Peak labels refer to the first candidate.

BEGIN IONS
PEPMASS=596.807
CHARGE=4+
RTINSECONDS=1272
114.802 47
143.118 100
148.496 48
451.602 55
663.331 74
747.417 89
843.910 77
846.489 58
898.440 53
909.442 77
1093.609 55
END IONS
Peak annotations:
y7: 747.417
y8: 846.489
y16++: 843.910
Candidate sequences:
1) EGIVAVENAM[+15.9949]GADKHVAYAAVPR: 60%

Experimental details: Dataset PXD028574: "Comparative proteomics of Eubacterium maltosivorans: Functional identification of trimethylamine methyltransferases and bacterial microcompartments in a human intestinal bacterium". Origin (species): Eubacterium maltosivorans. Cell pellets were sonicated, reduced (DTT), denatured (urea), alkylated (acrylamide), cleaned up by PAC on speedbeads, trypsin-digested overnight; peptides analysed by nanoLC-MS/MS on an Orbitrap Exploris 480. The sample: material: cells; medium: basal medium with 2.5 g/L peptone and 2.5 g/L yeast extract; treatment: carnitine; dose: 20 mM; time: late exponential phase. Proteins were cut into peptides with trypsin. Precursors were fragmented using HCD; instrument: Orbitrap Exploris 480.